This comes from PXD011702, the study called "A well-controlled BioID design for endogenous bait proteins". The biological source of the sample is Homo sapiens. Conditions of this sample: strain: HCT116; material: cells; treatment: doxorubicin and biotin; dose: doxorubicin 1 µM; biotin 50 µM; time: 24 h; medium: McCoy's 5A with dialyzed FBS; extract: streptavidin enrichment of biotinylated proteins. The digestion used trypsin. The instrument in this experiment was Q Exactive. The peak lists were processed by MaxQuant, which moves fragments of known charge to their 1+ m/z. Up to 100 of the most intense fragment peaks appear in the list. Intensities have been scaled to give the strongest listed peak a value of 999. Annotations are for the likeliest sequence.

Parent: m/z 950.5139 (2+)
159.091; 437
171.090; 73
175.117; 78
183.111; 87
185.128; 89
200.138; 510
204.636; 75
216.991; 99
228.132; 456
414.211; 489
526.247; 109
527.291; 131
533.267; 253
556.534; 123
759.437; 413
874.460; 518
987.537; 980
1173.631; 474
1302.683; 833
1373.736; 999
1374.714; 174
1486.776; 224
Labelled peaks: [(175.117, "y1 +R"), (533.267, "y4 +TEQ"), (759.437, "y6 +IL"), (874.460, "y7 +D"), (987.537, "y8 +L"), (1173.631, "y10 +SV"), (1302.683, "y11 +E"), (1373.736, "y12 +A"), (1486.776, "y13 +L"), (228.132, "b2 +NI"), (414.211, "b3 +W"), (527.291, "b4 +L"), (200.138, "a2"), (185.128, "internal-LA"), (159.091, "imm W")]
Likeliest peptide: NIWLAESVLDILTEQR (prob. 99%)
Modified residues: none
Chemical formula: C85H138N22O27
Explained intensity: 90%
Organism: Homo sapiens
Precursor neutral mass: 1899.013 Da
Order taken from the database: N1-I2, S7-V8, T13-Q15